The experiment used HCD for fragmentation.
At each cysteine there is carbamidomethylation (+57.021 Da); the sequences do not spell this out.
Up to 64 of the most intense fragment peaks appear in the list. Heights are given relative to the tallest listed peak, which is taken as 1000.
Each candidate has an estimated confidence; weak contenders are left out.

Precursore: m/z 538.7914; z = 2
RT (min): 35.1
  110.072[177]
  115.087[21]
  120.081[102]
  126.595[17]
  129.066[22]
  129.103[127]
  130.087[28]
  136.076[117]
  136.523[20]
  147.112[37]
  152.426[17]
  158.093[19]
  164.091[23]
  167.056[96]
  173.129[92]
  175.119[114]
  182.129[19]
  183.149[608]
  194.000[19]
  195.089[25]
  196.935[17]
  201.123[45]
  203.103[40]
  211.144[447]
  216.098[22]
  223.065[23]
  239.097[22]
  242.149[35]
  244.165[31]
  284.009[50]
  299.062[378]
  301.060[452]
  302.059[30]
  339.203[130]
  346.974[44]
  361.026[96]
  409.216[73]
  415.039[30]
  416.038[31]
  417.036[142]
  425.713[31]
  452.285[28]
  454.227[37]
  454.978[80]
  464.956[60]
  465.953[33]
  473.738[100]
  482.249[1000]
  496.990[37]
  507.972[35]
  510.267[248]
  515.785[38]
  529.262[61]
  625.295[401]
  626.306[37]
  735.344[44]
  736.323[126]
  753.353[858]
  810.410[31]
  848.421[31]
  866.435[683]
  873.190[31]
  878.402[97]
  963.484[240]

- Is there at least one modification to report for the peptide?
  No modifications to list.

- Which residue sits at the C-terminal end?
  R = arginine.

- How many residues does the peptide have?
  The peptide is 9 residues long.

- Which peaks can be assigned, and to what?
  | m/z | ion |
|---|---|
| 482.249 | y8++ |
| 753.353 | y6+ |
| 866.435 | y7+ |
| 183.149 | a2+ |
| 211.144 | b2+ |
| 625.295 | y5+ |
| 510.267 | y4+ |
| 963.484 | y8+ |
| 339.203 | int(PLQ) |
| 736.323 | y6-NH3+ |
| 136.076 | imm Y |
| 175.119 | y1+ |
| 473.738 | y8-NH3++ |
| 409.216 | y3+ |
| 735.344 | y6-H2O+ |
| 454.227 | int(PLQD) |
| 242.149 | int(LQ) |
| 848.421 | y7-H2O+ |
| 452.285 | b4+ |
| 158.093 | y1-NH3+ |

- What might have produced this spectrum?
  * LPLQDTAYR (99%)